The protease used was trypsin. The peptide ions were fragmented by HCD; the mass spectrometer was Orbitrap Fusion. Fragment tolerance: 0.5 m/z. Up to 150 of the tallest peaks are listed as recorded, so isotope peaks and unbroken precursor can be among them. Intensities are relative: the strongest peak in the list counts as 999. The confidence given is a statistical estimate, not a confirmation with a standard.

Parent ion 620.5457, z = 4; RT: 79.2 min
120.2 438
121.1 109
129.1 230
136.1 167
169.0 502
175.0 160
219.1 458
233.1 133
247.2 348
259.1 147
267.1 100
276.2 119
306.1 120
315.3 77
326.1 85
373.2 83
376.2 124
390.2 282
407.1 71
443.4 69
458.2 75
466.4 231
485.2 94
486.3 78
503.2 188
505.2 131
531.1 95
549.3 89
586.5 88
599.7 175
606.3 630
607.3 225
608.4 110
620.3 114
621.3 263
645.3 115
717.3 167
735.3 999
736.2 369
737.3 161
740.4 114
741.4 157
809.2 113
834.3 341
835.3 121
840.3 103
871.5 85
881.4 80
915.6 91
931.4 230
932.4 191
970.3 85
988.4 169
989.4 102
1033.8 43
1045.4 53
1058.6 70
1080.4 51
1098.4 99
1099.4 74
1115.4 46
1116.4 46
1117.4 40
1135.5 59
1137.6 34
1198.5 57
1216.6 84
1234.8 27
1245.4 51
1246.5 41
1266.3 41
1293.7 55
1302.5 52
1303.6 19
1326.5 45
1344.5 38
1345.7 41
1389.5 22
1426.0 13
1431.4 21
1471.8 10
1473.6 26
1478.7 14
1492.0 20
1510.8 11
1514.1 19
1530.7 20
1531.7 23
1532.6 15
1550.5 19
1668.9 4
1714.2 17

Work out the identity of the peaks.
120.2 [F immonium]; 136.1 [Y immonium]; 175.0 [y1]; 219.1 [a2]; 247.2 [b2]; 259.1 [y2-NH3]; 276.2 [y2]; 373.2 [y3-NH3]; 376.2 [b3]; 390.2 [y3]; 466.4 [y8(2+)]; 485.2 [y4-H2O]; 503.2 [y4]; 505.2 [b4]; 599.7 [b10-H2O(2+)]; 606.3 [y5]; 607.3 [y5+i]; 717.3 [y6-H2O]; 735.3 [y6]; 736.2 [y6+i]; 834.3 [y7]; 835.3 [y7+i]; 931.4 [y8]; 970.3 [y9-H2O]; 988.4 [y9]; 989.4 [y9+i]; 1045.4 [b18(2+)]; 1058.6 [b8]; 1098.4 [b9-NH3]; 1099.4 [b9-NH3+i]; 1115.4 [b9]; 1135.5 [y10]; 1198.5 [b10-H2O]; 1216.6 [b10]; 1326.5 [b11-H2O]; 1344.5 [b11]; 1473.6 [b12-H2O]; 1530.7 [b13-H2O]

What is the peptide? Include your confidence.
* VFEEYKDFGTQFGPVECLNTR (prob. 0.99)

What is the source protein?
Pyruvate carboxylase (pc.L, A0A974D4L2), residues 1015 to 1035.

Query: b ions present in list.
b2, b3, b4, b8, b9, b10, b11 and b18.